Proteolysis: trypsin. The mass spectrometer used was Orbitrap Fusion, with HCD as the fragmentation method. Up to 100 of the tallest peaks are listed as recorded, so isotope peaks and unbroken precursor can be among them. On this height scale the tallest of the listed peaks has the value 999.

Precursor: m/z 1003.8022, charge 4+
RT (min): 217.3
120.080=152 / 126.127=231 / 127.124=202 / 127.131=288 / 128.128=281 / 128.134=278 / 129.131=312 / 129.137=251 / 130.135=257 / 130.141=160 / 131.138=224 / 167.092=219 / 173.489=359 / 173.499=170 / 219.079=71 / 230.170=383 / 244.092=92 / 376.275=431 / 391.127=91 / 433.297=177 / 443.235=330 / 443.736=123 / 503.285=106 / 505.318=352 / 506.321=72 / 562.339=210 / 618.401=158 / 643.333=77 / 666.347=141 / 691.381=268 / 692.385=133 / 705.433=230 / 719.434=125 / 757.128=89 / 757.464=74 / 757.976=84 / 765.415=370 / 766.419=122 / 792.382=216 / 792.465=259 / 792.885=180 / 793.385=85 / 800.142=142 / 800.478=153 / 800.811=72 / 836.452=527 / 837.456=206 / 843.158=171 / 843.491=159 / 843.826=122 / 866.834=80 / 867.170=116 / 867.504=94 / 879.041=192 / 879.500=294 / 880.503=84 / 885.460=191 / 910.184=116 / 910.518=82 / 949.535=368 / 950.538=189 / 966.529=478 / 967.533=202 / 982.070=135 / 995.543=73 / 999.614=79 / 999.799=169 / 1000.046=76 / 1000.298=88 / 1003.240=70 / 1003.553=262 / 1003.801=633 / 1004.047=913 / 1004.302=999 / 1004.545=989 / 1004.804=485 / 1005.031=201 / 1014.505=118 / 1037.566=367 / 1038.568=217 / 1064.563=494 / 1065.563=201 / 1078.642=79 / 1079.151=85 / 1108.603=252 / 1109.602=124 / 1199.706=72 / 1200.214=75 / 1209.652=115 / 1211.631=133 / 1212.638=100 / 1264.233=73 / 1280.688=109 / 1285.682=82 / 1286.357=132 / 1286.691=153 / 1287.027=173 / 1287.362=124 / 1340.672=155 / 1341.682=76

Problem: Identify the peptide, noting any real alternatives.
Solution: (tmt)-K(tmt)QLEAEK(tmt)LELQSALEEAEASLEH(cam)EEGK(tmt) [fairly high, 90%]

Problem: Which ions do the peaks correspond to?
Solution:
* 126.127 = reporter ion
* 127.124 = reporter ion
* 127.131 = reporter ion
* 128.128 = reporter ion
* 128.134 = reporter ion
* 129.131 = reporter ion
* 129.137 = reporter ion
* 130.135 = reporter ion
* 130.141 = reporter ion
* 131.138 = reporter ion
* 230.170 = cleaved tag
* 376.275 = y1
* 433.297 = y2
* 443.235 = y5^2+
* 443.736 = y5^2+ M+1
* 562.339 = y3
* 643.333 = y9^2+
* 691.381 = y4
* 692.385 = y4 M+1
* 719.434 = b13^3+
* 757.128 = b14^3+
* 757.464 = b14^3+ M+1
* 757.976 = b7^2+
* 800.142 = b15^3+
* 800.478 = b15^3+ M+1
* 800.811 = b15^3+ M+2
* 843.158 = b16^3+
* 843.491 = b16^3+ M+1
* 843.826 = b16^3+ M+2
* 866.834 = b17^3+
* 867.170 = b17^3+ M+1
* 867.504 = b17^3+ M+2
* 879.041 = b9^2+
* 885.460 = y5
* 999.614 = b11^2+
* 1003.801 = parent^4+
* 1004.047 = parent^4+ M+1
* 1004.302 = parent^4+ M+2
* 1004.545 = parent^4+ M+3
* 1014.505 = y6
* 1078.642 = b13^2+
* 1079.151 = b13^2+ M+1
* 1199.706 = b15^2+
* 1200.214 = b15^2+ M+1
* 1264.233 = b16^2+

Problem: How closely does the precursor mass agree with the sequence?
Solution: From the calculated m/z, 1003.8029, an error of -0.7 ppm follows.

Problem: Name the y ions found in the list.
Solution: y1, y2, y3, y4, y5, y6 and y9.